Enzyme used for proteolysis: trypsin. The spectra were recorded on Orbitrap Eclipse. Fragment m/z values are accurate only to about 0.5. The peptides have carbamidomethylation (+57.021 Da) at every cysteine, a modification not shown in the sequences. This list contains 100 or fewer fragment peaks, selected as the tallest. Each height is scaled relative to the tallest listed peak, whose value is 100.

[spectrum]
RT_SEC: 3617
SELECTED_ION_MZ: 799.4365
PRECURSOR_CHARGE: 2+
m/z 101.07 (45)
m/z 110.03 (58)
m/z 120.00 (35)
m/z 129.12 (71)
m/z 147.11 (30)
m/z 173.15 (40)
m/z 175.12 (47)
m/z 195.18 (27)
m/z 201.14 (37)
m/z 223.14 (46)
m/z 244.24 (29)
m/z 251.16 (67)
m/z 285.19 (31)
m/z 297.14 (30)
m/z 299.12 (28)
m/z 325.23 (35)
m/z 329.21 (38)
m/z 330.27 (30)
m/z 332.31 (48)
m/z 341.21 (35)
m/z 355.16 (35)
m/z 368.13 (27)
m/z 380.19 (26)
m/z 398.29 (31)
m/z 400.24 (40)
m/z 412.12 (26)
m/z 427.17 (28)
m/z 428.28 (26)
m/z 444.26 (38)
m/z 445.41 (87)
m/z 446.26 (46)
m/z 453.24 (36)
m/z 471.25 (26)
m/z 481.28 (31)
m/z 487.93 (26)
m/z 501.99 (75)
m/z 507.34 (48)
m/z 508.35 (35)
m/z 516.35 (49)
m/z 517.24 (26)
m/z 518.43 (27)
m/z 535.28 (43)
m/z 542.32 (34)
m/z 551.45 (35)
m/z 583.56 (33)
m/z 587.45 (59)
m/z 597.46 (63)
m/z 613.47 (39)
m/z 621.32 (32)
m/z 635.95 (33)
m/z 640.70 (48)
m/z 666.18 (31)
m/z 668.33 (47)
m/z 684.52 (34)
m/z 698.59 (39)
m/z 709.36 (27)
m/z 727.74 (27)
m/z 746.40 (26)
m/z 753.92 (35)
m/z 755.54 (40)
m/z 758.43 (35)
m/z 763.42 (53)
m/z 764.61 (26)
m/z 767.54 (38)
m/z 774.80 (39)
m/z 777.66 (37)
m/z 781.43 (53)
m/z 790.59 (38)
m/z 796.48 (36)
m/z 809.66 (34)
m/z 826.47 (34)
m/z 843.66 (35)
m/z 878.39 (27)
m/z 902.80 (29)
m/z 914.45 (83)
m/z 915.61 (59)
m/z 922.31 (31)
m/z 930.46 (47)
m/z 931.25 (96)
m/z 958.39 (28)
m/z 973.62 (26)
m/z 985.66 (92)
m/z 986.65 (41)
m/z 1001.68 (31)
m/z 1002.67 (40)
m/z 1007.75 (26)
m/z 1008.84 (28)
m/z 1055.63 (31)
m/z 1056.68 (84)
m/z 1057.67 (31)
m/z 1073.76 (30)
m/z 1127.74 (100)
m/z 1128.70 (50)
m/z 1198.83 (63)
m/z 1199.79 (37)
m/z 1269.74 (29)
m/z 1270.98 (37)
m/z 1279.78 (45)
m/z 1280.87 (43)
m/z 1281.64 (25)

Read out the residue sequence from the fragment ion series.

For precursor m/z 799.4365 and charge 2+: neutral mass 1596.858 Da.

y ions read from the C-terminal end; the starting point is water plus a proton (19.018):
y1 147.11: +128.09 = K/Q
y3 332.31: +185.20 = possibly A + N, or G + K/Q (order not shown)
y4 445.41: +113.10 = L/I
y5 516.35: +70.94 = A
y6 587.45: +71.10 = A
y8 843.66: +256.21 = maybe K/Q + K/Q
y10 985.66: +142.00 = maybe A + A
y11 1056.68: +71.02 = A
y12 1127.74: +71.06 = A
y13 1198.83: +71.09 = A
y14 1269.74: +70.91 = A
Going from the last y ion to the whole peptide (MH+): 328.13 = a gap that this step does not resolve

b ions in order from the N-terminus, measured from a proton (1.007):
b2 201.14: +200.13 = possibly A + E, or L/I + S, or T + V (order not shown)
b3 329.21: +128.07 = K/Q
b4 400.24: +71.03 = A
b5 471.25: +71.01 = A
b6 542.32: +71.07 = A
b7 613.47: +71.15 = A
b8 684.52: +71.05 = A
b9 755.54: +71.02 = A

Together the steps give (200.13 Da)(K/Q)AAAAAA(256.21 Da)AAL(185.20 Da)(K/Q), with each open stretch written as its mass. Read L as L or I.

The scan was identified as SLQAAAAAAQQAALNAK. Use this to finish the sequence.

The gap of 200.13 is SL, calculated 200.116.
The gap of 256.21 is QQ, calculated 256.117.
The gap of 185.20 is NA, calculated 185.080.
Calculated mass 1596.858 Da; observed 1596.858 Da.

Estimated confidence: 0.99
Annotation: 147.11 y1 +K, 332.31 y3 +NA, 445.41 y4 +L, 516.35 y5 +A, 587.45 y6 +A, 843.66 y8 +QQ, 985.66 y10 +AA, 1056.68 y11 +A, 1127.74 y12 +A, 1198.83 y13 +A, 1269.74 y14 +A, 201.14 b2 +SL, 329.21 b3 +Q, 400.24 b4 +A, 471.25 b5 +A, 542.32 b6 +A, 613.47 b7 +A, 684.52 b8 +A, 755.54 b9 +A, 173.15 a2, 790.59 precursor-H2O++, 986.65 y10 13C, 1057.67 y11 13C, 1128.70 y12 13C, 1199.79 y13 13C